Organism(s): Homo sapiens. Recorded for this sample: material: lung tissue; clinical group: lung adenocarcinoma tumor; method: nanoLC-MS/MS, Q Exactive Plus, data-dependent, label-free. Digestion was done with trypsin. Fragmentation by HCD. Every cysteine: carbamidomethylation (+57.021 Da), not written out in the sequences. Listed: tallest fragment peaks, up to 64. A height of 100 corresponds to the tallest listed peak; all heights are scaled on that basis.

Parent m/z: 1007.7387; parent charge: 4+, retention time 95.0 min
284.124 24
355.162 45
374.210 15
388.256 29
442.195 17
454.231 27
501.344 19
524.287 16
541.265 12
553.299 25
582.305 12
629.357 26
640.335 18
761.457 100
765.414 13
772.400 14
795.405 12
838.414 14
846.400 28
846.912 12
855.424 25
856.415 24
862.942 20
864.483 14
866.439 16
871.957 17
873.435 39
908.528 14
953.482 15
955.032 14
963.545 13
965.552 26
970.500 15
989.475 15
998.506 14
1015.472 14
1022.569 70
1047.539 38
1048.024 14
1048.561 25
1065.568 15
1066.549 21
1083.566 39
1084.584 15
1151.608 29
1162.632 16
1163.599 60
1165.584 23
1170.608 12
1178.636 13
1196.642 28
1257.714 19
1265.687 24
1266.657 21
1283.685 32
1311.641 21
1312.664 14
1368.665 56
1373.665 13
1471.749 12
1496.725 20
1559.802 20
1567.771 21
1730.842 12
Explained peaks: 355.162 int PQE, 374.210 int PYL, 388.256 y4, 442.195 int SPQE, 454.231 int PQEV, 501.344 y5, 553.299 int PQEVV, 640.335 int PQEVVS, 761.457 y7, 855.424 b8-H2O, 856.415 b8-NH3, 873.435 b8, 908.528 y8, 965.552 y9, 970.500 b9, 1022.569 y10, 1065.568 b10-H2O, 1066.549 b10-NH3, 1083.566 b10, 1151.608 y11, 1178.636 b11-H2O, 1196.642 b11, 1265.687 b12-H2O, 1266.657 b12-NH3, 1283.685 b12, 1311.641 y12, 1368.665 y13, 1496.725 y14, 1567.771 y15, 1730.842 y16
Assignment: ILTN[+0.9840]NSQTPILSPQEVVSCSQYAQGCEGGFPYLIAGK
Certainty: low
Other contenders: ILTNN[+0.9840]SQTPILSPQEVVSCSQYAQGCEGGFPYLIAGK, low; ILTNNSQ[+0.9840]TPILSPQEVVSCSQYAQGCEGGFPYLIAGK, very low
Localization is not certain.
Protein: Dipeptidyl peptidase 1 (CTSC, P53634) | Species: Homo sapiens | Measured neutral mass: 4026.926 Da